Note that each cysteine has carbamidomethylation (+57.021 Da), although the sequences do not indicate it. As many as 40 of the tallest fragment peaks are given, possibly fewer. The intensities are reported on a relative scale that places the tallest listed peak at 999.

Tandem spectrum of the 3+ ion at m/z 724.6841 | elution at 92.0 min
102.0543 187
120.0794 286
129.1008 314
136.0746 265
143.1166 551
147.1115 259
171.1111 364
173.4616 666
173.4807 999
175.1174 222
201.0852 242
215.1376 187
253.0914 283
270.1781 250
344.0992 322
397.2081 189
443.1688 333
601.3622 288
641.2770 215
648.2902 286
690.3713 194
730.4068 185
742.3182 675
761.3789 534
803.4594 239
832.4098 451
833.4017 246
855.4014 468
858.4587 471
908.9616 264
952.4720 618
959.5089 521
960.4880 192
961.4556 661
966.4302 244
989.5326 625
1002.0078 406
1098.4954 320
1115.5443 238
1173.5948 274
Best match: KAFDDAIAELDQLTEDSYK (confidence 99%)
Calculated mass: 2171.0270 Da; Mass error: +1.6 ppm; Bonds covered: 10 of 18; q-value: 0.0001; Taxon: Labeo rohita; Neutral mass: 2171.030 Da
Peak annotations:
y6: 742.3182
b9: 961.4556
b7: 761.3789
y7: 855.4014
b8: 832.4098
y9: 1098.4954
y1-H2O: 129.1008
b6: 648.2902
F immonium: 120.0794
Y immonium: 136.0746
y1: 147.1115
y8-NH3: 966.4302
y5: 641.2770
y3: 397.2081
E immonium: 102.0543
Likely interfering peptide: GLVSSDELAKDVTGAEALLER, 3+, precursor 725.05. Ions: b2 171.1111, y1 175.1174, b3 270.1781, y5 601.3622, y6 730.4068, y8 858.4587, y9 959.5089, b11 1115.5443, y11 1173.5948

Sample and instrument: Sample origin: Labeo rohita. The sample: material: intestine tissue; treatment: vehicle (PBS injection); time: 48 hours post infection. Proteins were cut into peptides with trypsin. MS2 spectra: HCD, acquired on Orbitrap Fusion.